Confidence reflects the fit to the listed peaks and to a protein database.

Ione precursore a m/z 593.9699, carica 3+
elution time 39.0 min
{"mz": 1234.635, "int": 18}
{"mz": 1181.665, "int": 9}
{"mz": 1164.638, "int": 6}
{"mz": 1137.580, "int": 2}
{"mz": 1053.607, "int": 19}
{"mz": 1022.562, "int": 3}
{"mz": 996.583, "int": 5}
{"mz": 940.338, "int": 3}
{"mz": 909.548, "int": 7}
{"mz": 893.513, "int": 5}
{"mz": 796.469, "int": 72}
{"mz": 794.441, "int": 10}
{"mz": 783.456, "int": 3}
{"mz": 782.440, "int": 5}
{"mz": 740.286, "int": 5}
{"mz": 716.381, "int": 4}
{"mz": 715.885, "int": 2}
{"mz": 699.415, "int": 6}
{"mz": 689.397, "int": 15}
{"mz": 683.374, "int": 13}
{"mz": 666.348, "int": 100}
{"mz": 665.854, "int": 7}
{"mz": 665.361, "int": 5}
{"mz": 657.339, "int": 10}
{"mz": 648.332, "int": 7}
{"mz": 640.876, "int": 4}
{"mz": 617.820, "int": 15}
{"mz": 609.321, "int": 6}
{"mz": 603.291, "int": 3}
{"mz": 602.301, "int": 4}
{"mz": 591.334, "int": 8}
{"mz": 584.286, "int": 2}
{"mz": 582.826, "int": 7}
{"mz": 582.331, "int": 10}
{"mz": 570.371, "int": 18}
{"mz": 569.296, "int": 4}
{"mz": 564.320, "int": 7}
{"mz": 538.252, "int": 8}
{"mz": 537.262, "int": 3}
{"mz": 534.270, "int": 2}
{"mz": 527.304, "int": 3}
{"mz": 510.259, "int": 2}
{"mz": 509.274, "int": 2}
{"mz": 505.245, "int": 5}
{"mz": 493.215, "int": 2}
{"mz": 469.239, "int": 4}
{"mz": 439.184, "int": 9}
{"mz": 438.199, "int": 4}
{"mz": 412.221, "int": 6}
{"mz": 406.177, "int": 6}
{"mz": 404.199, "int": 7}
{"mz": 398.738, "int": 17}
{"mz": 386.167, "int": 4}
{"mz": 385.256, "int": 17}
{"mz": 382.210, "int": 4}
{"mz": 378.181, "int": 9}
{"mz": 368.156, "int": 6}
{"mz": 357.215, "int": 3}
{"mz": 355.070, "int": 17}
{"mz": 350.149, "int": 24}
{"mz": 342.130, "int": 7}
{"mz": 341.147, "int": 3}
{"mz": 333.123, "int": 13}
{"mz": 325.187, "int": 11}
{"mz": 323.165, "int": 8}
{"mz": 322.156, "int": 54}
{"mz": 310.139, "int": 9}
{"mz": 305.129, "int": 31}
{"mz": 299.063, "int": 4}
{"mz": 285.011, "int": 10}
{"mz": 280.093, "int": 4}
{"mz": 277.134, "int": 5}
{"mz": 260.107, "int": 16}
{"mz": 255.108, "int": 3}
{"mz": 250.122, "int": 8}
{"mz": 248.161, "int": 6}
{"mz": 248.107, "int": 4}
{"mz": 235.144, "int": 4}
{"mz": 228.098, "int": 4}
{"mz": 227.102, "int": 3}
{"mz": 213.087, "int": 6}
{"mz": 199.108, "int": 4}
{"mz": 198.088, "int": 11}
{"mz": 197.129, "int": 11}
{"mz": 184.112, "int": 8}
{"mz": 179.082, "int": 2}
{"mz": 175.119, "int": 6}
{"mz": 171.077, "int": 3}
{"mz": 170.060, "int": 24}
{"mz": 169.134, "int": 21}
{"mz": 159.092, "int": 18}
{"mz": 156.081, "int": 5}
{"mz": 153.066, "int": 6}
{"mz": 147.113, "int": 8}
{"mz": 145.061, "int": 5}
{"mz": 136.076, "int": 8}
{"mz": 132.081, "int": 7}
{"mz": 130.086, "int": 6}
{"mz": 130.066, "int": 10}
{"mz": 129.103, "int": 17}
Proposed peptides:
1. WYVPPDQ[Deamidated]VKGPTYTK | secure, 99%
Modifications: deamidation on Q7
Theoretical neutral mass: 1778.8879 Da
Error: -0.0 ppm
Source protein: Arf-GAP domain and FG repeat-containing protein 2 (AGFG2, O95081)
Position in protein: 144-158
Annotated peaks: y1-H2O 129.103 | y1-NH3 130.086 | immonium Y 136.076 | y1 147.113 | immonium W 159.092 | y2 248.161 | internal PPD 310.139 | a2 322.156 | internal PDQ[Deamidated] 342.130 | b2 350.149 | internal Q[Deamidated]VK 357.215 | internal PPDQ[Deamidated] 439.184 | internal PPDQ[Deamidated]V 538.252 | y10(2+) 569.296 | y5 609.321 | y11(2+) 617.820 | y6-H2O 648.332 | y12-H2O(2+) 657.339 | y6 666.348 | y13(2+) 715.885 | y7 794.441 | y8 893.513 | y9 1022.562 | y10 1137.580 | y11 1234.635

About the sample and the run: Source species: Homo sapiens. Proteins were cut into peptides with trypsin. Fragmentation by HCD.